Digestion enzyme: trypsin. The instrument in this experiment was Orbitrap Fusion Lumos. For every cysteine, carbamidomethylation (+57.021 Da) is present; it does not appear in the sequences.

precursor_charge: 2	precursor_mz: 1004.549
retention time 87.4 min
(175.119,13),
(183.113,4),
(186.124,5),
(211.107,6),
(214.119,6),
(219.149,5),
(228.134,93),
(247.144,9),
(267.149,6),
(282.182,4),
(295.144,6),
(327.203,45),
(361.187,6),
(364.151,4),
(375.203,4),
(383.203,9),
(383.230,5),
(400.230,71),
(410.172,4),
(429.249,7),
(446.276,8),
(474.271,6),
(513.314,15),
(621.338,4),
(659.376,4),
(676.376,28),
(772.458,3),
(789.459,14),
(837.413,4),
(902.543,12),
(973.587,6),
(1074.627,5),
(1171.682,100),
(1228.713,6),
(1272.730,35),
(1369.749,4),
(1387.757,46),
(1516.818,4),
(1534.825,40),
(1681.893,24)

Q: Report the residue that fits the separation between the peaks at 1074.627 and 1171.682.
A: For a gap of 97.055, the match is proline (P), with residue mass 97.053.

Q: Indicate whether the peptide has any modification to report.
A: No, none.

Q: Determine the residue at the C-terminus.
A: Arginine (R)

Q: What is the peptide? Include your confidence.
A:
#1 LNVFFDTPTALIYIPQR	99%

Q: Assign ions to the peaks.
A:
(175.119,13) [y1+],
(183.113,4) [?],
(186.124,5) [int(NV-CO)],
(211.107,6) [b2-NH3+],
(214.119,6) [int(NV)],
(219.149,5) [int(VF-CO)],
(228.134,93) [b2+],
(247.144,9) [int(VF)],
(267.149,6) [int(FF-CO)],
(282.182,4) [?],
(295.144,6) [int(FF)],
(327.203,45) [b3+],
(361.187,6) [int(NVF)],
(364.151,4) [int(FDT)],
(375.203,4) [?],
(383.203,9) [y3-NH3+],
(383.230,5) [int(PTAL)],
(400.230,71) [y3+],
(410.172,4) [int(FFD)],
(429.249,7) [?],
(446.276,8) [a4+],
(474.271,6) [b4+],
(513.314,15) [y4+],
(621.338,4) [b5+],
(659.376,4) [int(PTALIY)],
(676.376,28) [y5+],
(772.458,3) [?],
(789.459,14) [y6+],
(837.413,4) [b7+],
(902.543,12) [y7+],
(973.587,6) [y8+],
(1074.627,5) [y9+],
(1171.682,100) [y10+],
(1228.713,6) [?],
(1272.730,35) [y11+],
(1369.749,4) [y12-H2O+],
(1387.757,46) [y12+],
(1516.818,4) [y13-H2O+],
(1534.825,40) [y13+],
(1681.893,24) [y14+]

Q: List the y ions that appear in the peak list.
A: y1, y3, y4, y5, y6, y7, y8, y9, y10, y11, y12, y13 and y14.

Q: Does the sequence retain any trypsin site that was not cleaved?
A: There are none.